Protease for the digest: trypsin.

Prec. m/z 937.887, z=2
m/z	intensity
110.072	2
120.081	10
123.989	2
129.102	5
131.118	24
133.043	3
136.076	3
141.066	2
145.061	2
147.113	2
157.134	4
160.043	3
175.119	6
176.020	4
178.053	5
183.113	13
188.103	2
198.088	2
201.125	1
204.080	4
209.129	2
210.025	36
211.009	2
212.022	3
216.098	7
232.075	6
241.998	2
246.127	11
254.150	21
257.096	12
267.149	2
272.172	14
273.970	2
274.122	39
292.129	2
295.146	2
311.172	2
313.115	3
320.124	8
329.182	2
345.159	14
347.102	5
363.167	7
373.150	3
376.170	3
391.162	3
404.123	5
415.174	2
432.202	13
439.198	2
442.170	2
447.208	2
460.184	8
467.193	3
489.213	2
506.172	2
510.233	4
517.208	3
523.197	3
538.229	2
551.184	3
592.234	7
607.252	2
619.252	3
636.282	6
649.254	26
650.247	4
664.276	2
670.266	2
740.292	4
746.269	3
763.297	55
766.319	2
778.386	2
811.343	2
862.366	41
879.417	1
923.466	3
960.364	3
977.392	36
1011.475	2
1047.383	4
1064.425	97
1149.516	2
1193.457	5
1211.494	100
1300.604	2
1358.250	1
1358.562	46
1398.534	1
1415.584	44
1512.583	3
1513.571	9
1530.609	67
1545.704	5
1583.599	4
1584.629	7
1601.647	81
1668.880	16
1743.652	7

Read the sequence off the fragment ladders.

Precursor: m/z 937.887; charge: 2+; neutral mass: 1873.759 Da.

The y ions, taken from the C-terminus, build up from water plus a proton (19.018):
y1 175.119: +156.101 = R
y2 272.172: +97.053 = P
y3 432.202: +160.030 = C(+57.02)
y4 592.234: +160.032 = C(+57.02)
y5 649.254: +57.020 = G
y6 763.297: +114.043 = N
y7 862.366: +99.069 = V
y8 977.392: +115.026 = D
y9 1064.425: +87.033 = S
y10 1211.494: +147.069 = F
y11 1358.562: +147.068 = F
y12 1415.584: +57.022 = G
y13 1530.609: +115.025 = possibly D
y14 1601.647: +71.038 = A
Interval from the last y ion to the full peptide (MH+): 273.12 = a mass that would fit C(+57.02) + L/I, or S + W

b series | from N-terminus | start H+ (1.007):
b2 274.122: +273.115 = a mass that would fit C(+57.02) + L/I, or S + W
b3 345.159: +71.037 = A
b4 460.184: +115.025 = possibly D
b5 517.208: +57.024 = G
b6 664.276: +147.068 = F
b7 811.343: +147.067 = F

Sequence with mass gaps: [273.115]A[115.025]GFFSDVNGC[+57.0215]C[+57.0215]PR.

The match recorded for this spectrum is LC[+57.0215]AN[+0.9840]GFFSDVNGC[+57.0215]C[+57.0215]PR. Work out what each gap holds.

273.115 Da is LC[+57.0215], whose residues add up to 273.115.
115.025 Da is N[+0.9840], whose residues add up to 115.027.
Whole peptide: calculated 1873.755 Da, measured 1873.759.

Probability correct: 99%
Identified fragments:
ion	m/z
F immonium	120.081
C(cam) immonium	133.043
y1	175.119
C[+57.0215]A-CO internal	204.080
C[+57.0215]A internal	232.075
a2	246.127
FF-CO internal	267.149
y2	272.172
b2	274.122
FF internal	295.146
N[+0.9840]GF internal	320.124
b3	345.159
C[+57.0215]AN[+0.9840] internal	347.102
AN[+0.9840]GF internal	391.162
C[+57.0215]AN[+0.9840]G internal	404.123
y3-NH3	415.174
y3	432.202
GFFS internal	439.198
b4	460.184
N[+0.9840]GFF internal	467.193
a5	489.213
b5	517.208
y4	592.234
a6	636.282
y5	649.254
b6	664.276
y6-NH3	746.269
y6	763.297
b7	811.343
y7	862.366
y8-NH3	960.364
y8	977.392
y9	1064.425
y10	1211.494
y11	1358.562
y12	1415.584
y13-NH3	1513.571
y13	1530.609
y14-NH3	1584.629
y14	1601.647
y15-H2O	1743.652